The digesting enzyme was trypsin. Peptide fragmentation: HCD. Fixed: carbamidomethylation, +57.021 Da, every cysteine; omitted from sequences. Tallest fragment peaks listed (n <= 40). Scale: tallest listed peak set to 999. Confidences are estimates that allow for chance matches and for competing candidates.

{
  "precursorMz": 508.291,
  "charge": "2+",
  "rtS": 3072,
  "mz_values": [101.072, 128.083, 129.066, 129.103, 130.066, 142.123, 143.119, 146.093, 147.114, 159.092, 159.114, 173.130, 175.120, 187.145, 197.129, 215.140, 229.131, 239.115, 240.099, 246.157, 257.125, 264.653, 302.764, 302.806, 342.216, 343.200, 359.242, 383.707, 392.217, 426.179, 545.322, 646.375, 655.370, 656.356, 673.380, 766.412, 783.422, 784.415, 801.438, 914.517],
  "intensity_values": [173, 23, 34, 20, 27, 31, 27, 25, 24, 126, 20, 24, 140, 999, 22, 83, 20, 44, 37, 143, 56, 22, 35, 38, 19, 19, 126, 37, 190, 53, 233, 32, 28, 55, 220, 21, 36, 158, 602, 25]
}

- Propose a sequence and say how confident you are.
  TIQQWLAR (very strong, 99%)

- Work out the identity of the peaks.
  imm(Q)	101.072
imm(W)	159.092
y1	175.120
a2	187.145
b2-18	197.129
b2	215.140
y2-17	229.131
y2	246.157
int(QQ)	257.125
y4-17^2	264.653
y3-17	342.216
b3	343.200
y3	359.242
y4	545.322
y5-17	656.356
y5	673.380
y6-17	784.415
y6	801.438
y7	914.517

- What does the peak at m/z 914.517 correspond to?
  The signal at m/z 914.517 corresponds to y7, namely the last 7 residues (IQQWLAR), charge 1+.

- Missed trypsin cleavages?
  None.